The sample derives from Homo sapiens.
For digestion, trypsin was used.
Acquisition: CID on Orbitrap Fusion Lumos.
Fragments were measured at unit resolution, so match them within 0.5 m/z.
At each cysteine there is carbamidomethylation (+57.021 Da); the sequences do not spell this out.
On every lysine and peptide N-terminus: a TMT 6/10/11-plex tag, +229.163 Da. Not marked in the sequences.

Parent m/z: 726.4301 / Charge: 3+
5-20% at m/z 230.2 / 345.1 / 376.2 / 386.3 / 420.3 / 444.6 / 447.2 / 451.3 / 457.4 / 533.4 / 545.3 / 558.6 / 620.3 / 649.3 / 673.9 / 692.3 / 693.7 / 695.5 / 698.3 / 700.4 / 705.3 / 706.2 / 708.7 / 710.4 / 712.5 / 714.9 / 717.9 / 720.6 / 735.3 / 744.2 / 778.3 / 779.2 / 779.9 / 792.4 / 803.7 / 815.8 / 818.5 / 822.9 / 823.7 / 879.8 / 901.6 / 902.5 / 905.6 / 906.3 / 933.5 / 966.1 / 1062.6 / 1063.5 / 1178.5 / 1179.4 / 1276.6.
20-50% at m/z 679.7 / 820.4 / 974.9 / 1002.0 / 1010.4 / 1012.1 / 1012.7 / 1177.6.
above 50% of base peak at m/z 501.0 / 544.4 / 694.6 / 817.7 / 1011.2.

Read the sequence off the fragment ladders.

The neutral mass calculated from the precursor m/z 726.4301 and charge 3+ is 2176.268 Da.

y-ion series, C-terminus onward, starting at 19.018 (water plus a proton):
y1 376.2: +357.2 = K(+229.16)
y2 447.2: +71.0 = A
y3 544.4: +97.2 = P
The whole peptide (MH+) lies 1632.9 above the last y ion, matching a gap that this step does not resolve

b ladder as read from the N-terminus, with a proton (1.007) as the base:
b? 420.3: +419.3 = a gap that this step does not resolve
b? 533.4: +113.1 = L/I
b? 620.3: +86.9 = S
b? 820.4: +200.1 = a gap that fits A + E, or L/I + S, or T + V (order open)
b? 933.5: +113.1 = L/I
b? 1062.6: +129.1 = E
b? 1177.6: +115.0 = D
b? 1276.6: +99.0 = V

Given the precursor mass, the b ion at 1276.6 and the y ion at 544.4 break bonds that are 357.3 apart: K(+229.16)

Combined: <419.3>LS<200.1>LEDVKPAK. These steps give only the mass of each gap. L = Leu or Ile.

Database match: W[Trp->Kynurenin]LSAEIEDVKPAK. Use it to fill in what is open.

419.3: [TMT6plex]-W[Trp->Kynurenin], 419.237 by calculation
200.1: AE, 200.080 by calculation
Calculated mass 2176.271 Da; observed 2176.268 Da.

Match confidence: probable, 90%
Identified fragments:
376.2: y1
447.2: y2
544.4: y3
451.3: y4++
501.0: y5++
558.6: y6++
679.7: y8++
744.2: y9++
779.9: y10++
822.9: y11++
879.8: y12++
420.3: b1
533.4: b2
620.3: b3
820.4: b5
933.5: b6
1062.6: b7
1177.6: b8
1276.6: b9
817.7: b10++
792.4: a5
901.6: y4 or b12++
720.6: parent-H2O+++
545.3: y3 isotope
1063.5: b7 isotope
1178.5: b8 isotope